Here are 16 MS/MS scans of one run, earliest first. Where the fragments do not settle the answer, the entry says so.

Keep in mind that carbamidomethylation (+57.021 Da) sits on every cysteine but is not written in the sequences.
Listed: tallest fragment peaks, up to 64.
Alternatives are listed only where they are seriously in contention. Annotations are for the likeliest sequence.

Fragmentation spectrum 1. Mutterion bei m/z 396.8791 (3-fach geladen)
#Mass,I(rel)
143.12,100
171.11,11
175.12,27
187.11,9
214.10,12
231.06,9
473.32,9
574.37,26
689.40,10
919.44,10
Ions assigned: 175.12 = y1 +R; 473.32 = y4 +AVK; 574.37 = y5 +T; 689.40 = y6 +D; 919.44 = y8 +DD; 171.11 = b2 +AV; 143.12 = a2; 231.06 = internal DD
Peptide call: AVVDDDTAVKR
Estimated probability: 99%
Runners-up: none
Precursor error: +0.7 ppm; Intensity explained: 91%

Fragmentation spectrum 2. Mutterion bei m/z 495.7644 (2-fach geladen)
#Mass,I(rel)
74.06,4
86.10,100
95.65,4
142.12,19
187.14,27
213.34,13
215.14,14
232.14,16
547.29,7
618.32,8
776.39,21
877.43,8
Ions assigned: 232.14 = y2 +GR; 547.29 = y5 +SVE; 618.32 = y6 +A; 776.39 = y8 +GT; 877.43 = y9 +T; 215.14 = b2 +IT; 187.14 = a2; 74.06 = imm T; 86.10 = imm L/I
Peptide call: ITGTASVEGR
Estimated probability: 99%
Runners-up: none
Precursor error: +0.1 ppm; Intensity explained: 85%

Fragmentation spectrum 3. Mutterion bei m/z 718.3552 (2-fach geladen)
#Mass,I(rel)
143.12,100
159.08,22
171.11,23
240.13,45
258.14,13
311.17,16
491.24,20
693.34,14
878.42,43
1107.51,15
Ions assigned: 491.24 = y5; 693.34 = y7 +TT; 878.42 = y9 +GQ; 1107.51 = y12 +ASA; 171.11 = b2 +GI; 258.14 = b3 +S; 240.13 = b3-H2O; 311.17 = b4-H2O; 143.12 = a2; 159.08 = internal SA
Peptide call: GISAASAGQTTSGAEK
Estimated probability: 90%
Runners-up: none
Precursor error: +0.6 ppm; Intensity explained: 100%

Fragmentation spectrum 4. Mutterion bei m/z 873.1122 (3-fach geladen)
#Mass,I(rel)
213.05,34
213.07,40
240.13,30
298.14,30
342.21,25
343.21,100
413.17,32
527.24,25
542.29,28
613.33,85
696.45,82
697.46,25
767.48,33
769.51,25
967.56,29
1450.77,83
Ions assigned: 343.21 = y3 +PAR; 696.45 = y6 +PKK; 767.48 = y7 +A; 967.56 = y9 +AE; 1450.77 = y14; 342.21 = b4; 542.29 = b6 +EA; 613.33 = b7 +A; 240.13 = internal AAP; 298.14 = internal PAE; 413.17 = internal PAED
Peptide call: KAAAEAAPAEDAAPAADEAEAPKKPAR
Estimated probability: 90%
Runners-up: none
Precursor error: +0.2 ppm; Intensity explained: 79%

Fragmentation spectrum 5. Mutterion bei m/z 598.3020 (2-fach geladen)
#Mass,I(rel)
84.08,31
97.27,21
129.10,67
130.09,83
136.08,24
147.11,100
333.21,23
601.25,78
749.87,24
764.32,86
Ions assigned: 147.11 = y1 +K; 333.21 = y3 +SV; 601.25 = b5; 764.32 = b6 +Y; 129.10 = y1-H2O; 130.09 = y1-NH3; 84.08 = imm K-NH3; 136.08 = imm Y
Peptide call: RDDVDYVSVK
Estimated probability: 90%
Runners-up: none
Precursor error: +1.2 ppm; Intensity explained: 92%

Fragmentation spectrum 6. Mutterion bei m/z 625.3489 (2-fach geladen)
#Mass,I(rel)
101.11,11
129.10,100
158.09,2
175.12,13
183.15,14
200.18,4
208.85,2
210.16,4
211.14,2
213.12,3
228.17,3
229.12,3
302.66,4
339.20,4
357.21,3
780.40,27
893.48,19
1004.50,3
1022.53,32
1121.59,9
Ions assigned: 175.12 = y1 +R; 780.40 = y7; 893.48 = y8 +I; 1022.53 = y9 +E; 1121.59 = y10 +V; 228.17 = b2 +KV; 357.21 = b3 +E; 158.09 = y1-NH3; 210.16 = b2-H2O; 211.14 = b2-NH3; 339.20 = b3-H2O; 101.11 = a1; 200.18 = a2; 229.12 = internal VE
Peptide call: KVEIGSYQGIR
Estimated probability: 99%
Runners-up: none
Precursor error: +0.5 ppm; Intensity explained: 52%

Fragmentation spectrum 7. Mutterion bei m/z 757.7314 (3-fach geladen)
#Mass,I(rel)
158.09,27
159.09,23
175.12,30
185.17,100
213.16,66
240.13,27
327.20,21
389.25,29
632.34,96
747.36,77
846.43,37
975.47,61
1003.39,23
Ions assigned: 175.12 = y1 +R; 389.25 = y3 +IT; 632.34 = y6 +GAD; 747.36 = y7 +D; 846.43 = y8 +V; 975.47 = y9 +E; 213.16 = b2 +LV; 327.20 = b3 +N; 158.09 = y1-NH3; 185.17 = a2
Peptide call: LVNALEKPTSGSVEVDGADITR
Estimated probability: 90%
Runners-up: none
Precursor error: -1.3 ppm; Intensity explained: 88%

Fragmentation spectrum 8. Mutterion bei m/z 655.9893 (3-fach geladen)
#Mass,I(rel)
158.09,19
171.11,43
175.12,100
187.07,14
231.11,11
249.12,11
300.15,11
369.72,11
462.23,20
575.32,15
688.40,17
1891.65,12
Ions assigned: 175.12 = y1 +R; 462.23 = y4 +TAD; 575.32 = y5 +L; 688.40 = y6 +L; 171.11 = b2 +LG; 300.15 = b3 +E; 158.09 = y1-NH3; 187.07 = internal GE
Peptide call: LGEFEAGRESSDLLTADR
Estimated probability: 90%
Runners-up: none
Precursor error: +1.1 ppm; Intensity explained: 84%

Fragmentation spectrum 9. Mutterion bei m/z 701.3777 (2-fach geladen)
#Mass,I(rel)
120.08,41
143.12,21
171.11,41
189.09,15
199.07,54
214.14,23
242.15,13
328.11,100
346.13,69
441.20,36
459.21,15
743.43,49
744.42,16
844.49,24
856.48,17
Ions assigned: 743.43 = y7; 844.49 = y8 +T; 346.13 = b3 +(ac)-SDT; 459.21 = b4 +L; 328.11 = b3-H2O; 441.20 = b4-H2O
Peptide call: (ac)-SDTLVTPPTTVTK
Estimated probability: 90%
Runners-up: none
Precursor error: +0.7 ppm; Intensity explained: 55%

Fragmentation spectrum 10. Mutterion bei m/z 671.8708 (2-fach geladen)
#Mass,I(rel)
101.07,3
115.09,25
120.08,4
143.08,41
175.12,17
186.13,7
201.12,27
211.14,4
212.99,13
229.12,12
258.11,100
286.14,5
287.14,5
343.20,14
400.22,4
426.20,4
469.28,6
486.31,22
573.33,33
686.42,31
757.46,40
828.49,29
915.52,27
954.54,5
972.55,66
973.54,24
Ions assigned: 175.12 = y1 +R; 486.31 = y4 +PLT; 573.33 = y5 +S; 686.42 = y6 +L; 757.46 = y7 +A; 828.49 = y8 +A; 915.52 = y9 +S; 972.55 = y10 +G; 143.08 = b2 +AA; 258.11 = b3 +D; 469.28 = y4-NH3; 954.54 = y10-H2O; 115.09 = a2; 201.12 = internal LS; 211.14 = internal PL; 229.12 = internal DL; 286.14 = internal DLG; 287.14 = internal GSAA; 343.20 = internal SAAL
Peptide call: AADLGSAALSPLTR
Estimated probability: 99%
Runners-up: none
Precursor error: +1.4 ppm; Intensity explained: 90%

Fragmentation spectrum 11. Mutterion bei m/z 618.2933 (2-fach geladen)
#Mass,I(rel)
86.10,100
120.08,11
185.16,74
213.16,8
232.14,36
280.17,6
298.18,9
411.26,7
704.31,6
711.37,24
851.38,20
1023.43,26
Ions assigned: 232.14 = y2 +GR; 704.31 = y6; 851.38 = y7 +F; 1023.43 = y9 +GD; 213.16 = b2 +VI; 185.16 = a2; 86.10 = imm L/I; 120.08 = imm F
Peptide call: VIGDFNGWDGR
Estimated probability: 90%
Runners-up: none
Precursor error: -0.8 ppm; Intensity explained: 86%

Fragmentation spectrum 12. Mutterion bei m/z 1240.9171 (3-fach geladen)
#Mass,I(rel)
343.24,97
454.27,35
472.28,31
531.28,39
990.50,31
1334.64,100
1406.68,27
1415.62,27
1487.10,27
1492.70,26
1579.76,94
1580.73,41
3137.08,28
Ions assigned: 343.24 = y3 +PVK; 472.28 = y4 +E; 990.50 = y10; 1334.64 = y14; 1492.70 = y16 +SA; 1579.76 = y17 +S; 1415.62 = b14; 454.27 = y4-H2O
Peptide call: EREDQATSGPASDAAVGASDLLSSAGSAESSSASVEPVK
Estimated probability: 60%
Runners-up: other (prob. 40%)

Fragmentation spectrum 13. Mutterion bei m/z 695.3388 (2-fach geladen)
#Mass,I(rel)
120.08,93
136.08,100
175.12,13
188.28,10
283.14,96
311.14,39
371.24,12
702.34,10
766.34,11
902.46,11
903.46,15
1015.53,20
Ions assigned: 175.12 = y1 +R; 766.34 = y6; 311.14 = b2 +FY; 371.24 = y3-CH4SO; 702.34 = y6-CH4SO; 902.46 = y8-CH4SO; 283.14 = a2; 120.08 = imm F; 136.08 = imm Y
Peptide call: FYLSLTDDLM(ox)R
Estimated probability: 90%
Runners-up: none
Precursor error: -1.1 ppm; Intensity explained: 89%

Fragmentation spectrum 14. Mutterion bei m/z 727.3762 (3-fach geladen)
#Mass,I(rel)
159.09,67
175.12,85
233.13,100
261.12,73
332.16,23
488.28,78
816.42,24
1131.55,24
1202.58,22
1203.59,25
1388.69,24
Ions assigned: 175.12 = y1 +R; 488.28 = y4 +LAE; 816.42 = y7 +NVD; 1131.55 = y10 +SDI; 1388.69 = y12 +WA; 233.13 = internal PY-CO; 261.12 = internal PY; 332.16 = internal PYA; 159.09 = imm W
Peptide call: IPYAPIHWASDINVDLAER
Estimated probability: 90%
Runners-up: none
Precursor error: +0.3 ppm; Intensity explained: 92%

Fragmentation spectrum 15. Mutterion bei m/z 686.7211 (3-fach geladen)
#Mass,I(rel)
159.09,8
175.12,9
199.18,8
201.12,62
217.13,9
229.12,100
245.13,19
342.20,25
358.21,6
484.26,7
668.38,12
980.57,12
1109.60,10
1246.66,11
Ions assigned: 175.12 = y1 +R; 484.26 = y4 +TAH; 668.38 = y6 +AI; 980.57 = y9 +QAI; 1109.60 = y10 +E; 1246.66 = y11 +H; 229.12 = b2 +VE; 342.20 = b3 +L; 201.12 = a2; 358.21 = internal LPF
Peptide call: VELLPFLHEQAIAITAHR
Estimated probability: 90%
Runners-up: none
Precursor error: -0.4 ppm; Intensity explained: 85%

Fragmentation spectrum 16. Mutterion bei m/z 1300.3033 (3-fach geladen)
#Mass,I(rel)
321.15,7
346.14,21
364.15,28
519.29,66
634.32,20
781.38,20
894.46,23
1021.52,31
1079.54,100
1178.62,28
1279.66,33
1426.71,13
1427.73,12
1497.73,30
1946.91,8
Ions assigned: 519.29 = y5; 634.32 = y6 +D; 781.38 = y7 +F; 894.46 = y8 +L; 1079.54 = y10 +GQ; 1178.62 = y11 +V; 1279.66 = y12 +T; 1426.71 = y13 +F; 1946.91 = y17; 364.15 = b3 +FTD; 1497.73 = b13; 346.14 = b3-H2O
Peptide call: FTDLPGVQQHFNIPASTVDEEFFTVGQLFDGSSIR
Estimated probability: 90%
Runners-up: none
Precursor error: +0.8 ppm; Intensity explained: 89%

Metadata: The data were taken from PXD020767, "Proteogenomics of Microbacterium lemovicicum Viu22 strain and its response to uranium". Sampled organism(s): Microbacterium sp. LEw-1055. Sample conditions: strain: Viu22. Digestion protease: trypsin. Spectra were acquired on Q Exactive HF.